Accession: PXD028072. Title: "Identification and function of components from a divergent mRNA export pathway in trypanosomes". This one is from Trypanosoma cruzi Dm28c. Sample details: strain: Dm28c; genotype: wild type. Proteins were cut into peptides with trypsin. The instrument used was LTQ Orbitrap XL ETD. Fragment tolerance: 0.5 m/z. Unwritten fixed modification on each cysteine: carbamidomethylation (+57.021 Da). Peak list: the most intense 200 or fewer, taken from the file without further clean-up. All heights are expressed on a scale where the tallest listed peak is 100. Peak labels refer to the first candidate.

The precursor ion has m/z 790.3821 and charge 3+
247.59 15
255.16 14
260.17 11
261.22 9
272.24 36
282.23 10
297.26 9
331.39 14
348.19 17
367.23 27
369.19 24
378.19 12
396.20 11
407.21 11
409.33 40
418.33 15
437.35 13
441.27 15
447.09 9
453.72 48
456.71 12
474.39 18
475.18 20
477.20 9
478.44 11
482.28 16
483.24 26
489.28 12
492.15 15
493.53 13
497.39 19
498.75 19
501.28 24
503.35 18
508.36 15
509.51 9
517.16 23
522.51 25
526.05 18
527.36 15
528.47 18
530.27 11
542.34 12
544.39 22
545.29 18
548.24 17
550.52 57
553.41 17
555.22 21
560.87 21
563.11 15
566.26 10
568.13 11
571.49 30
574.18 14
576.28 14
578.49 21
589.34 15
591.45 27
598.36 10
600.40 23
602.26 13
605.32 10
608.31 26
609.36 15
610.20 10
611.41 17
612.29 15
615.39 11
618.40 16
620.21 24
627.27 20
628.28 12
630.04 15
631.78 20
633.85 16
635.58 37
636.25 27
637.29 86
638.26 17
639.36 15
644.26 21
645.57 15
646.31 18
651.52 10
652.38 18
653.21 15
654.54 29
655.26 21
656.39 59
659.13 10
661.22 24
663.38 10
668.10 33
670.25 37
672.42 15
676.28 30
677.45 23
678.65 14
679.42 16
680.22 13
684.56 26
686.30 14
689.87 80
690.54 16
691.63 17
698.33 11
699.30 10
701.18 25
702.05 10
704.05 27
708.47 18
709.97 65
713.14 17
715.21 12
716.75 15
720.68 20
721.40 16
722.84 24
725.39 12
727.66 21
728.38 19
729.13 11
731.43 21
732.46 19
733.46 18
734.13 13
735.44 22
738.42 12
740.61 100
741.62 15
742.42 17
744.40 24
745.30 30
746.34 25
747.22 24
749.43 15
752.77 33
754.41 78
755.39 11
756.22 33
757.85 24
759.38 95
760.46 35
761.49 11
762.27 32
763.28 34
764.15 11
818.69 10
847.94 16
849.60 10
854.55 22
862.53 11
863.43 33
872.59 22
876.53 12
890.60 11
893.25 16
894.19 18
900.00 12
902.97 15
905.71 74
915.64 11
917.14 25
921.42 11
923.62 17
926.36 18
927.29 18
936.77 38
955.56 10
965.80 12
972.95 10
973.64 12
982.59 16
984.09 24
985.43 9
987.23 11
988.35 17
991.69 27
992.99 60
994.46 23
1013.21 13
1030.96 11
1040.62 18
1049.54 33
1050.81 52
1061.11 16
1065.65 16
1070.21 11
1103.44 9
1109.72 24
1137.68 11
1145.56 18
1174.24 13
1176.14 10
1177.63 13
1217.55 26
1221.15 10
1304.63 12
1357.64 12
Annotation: 645.57 is y5; 905.71 is y7 +PY; 740.61 is y12^2+; 676.28 is b6; 890.60 is b8 +TL; 991.69 is b9 +T; 936.77 is b16^2+; 992.99 is b17^2+ +L; 272.24 is y2 or b3; 1049.54 is y17^2+ or b18^2+
Possible sequences: {"DVGMLCTLTPECSPYFLLPR": "secure"}
Matched intensity: 10%
Backbone bonds with an ion: 7 of 19
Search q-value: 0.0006
Protein match: Calpain cysteine peptidase (TCDM_09422, V5BA05)
Protein's organism: Trypanosoma cruzi
Residues whose order the peaks leave open: D1-C6, T7-L8, P10-S13, P14-Y15, L18-R20